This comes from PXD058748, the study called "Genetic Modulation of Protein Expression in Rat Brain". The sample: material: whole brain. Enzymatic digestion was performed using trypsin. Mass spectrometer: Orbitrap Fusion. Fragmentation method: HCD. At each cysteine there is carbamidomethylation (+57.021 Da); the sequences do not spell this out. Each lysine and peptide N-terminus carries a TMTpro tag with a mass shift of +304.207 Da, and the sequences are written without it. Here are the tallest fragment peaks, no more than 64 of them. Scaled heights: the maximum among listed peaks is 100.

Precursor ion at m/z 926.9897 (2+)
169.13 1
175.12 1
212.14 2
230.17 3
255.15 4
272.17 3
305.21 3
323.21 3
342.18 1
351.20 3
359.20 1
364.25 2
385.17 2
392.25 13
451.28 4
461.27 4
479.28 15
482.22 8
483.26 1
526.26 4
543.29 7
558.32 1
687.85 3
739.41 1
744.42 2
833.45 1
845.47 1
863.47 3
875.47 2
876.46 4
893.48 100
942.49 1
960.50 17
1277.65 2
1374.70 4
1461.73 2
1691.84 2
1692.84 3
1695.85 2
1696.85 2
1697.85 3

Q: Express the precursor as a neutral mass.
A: 1851.965 Da, the result of (m/z minus 1.00728) times 2.

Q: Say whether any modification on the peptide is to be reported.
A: The answer is no.

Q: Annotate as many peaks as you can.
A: 175.12 y1 +R, 272.17 y2 +P, 359.20 y3 +S, 543.29 y5 +PS, 739.41 y7 +PV, 893.48 y9 +PG, 1277.65 y13, 1374.70 y14 +P, 687.85 y14 2+, 1461.73 y15 +S, 392.25 b1 +S, 479.28 b2 +S, 744.42 b5 +PPA, 845.47 b6 +T, 960.50 b7 +D, 255.15 y2-NH3, 342.18 y3-NH3, 526.26 y5-NH3, 875.47 y9-H2O, 876.46 y9-NH3, 461.27 b2-H2O, 558.32 b3-H2O, 942.49 b7-H2O, 364.25 a1, 451.28 a2, 351.20 PGPV internal, 385.17 PATD internal, 482.22 PPATD internal, 305.21 tag ion

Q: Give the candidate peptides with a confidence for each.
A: {"SSPPATDPGPVPSSPR": "near certain, 99%"}

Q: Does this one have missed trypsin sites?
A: None were missed.

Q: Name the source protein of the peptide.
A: UBX domain-containing protein 1 (Ubxn1, Q499N6), residues 187 to 202.